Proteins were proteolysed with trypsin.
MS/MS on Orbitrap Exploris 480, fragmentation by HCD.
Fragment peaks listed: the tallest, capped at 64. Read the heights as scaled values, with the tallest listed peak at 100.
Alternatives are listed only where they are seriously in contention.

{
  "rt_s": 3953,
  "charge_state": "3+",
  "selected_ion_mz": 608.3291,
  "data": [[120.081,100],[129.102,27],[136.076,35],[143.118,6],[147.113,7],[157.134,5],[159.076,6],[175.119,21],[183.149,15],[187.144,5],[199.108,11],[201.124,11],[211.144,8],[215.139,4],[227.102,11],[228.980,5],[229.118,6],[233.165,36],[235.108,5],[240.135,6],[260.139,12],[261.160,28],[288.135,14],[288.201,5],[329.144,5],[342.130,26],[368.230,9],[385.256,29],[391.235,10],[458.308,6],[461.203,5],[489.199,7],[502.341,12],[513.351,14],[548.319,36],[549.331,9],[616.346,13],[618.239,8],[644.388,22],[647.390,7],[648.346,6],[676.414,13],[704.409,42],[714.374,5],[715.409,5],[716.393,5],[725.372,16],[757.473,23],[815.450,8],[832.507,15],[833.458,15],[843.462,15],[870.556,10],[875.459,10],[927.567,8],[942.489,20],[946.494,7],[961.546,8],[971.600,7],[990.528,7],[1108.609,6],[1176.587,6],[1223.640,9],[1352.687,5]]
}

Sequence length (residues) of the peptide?
The peptide has 15 residues.

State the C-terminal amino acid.
Lysine (K)

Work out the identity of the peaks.
147.11 [y1], 513.35 [y4], 676.41 [y5], 832.51 [y7], 961.55 [y8], 1108.61 [y9], 1223.64 [y10], 1352.69 [y11], 725.37 [y12^2+], 261.16 [b2], 129.10 [y1-H2O], 233.17 [a2], 342.13 [internal PED], 489.20 [internal PEDF], 618.24 [internal PEDFE], 120.08 [immonium F], 136.08 [immonium Y]

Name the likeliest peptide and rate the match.
LFLPEDFEGVYPLRK
Confidence: almost certain, 99%
Other possibilities: n/a

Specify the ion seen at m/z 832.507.
m/z 832.507 is due to y7, that is, the last 7 residues (GVYPLRK), charge 1+.

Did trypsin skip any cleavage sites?
1 found, after R14.

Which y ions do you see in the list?
y1, y4, y5, y7, y8, y9, y10, y11 and y12.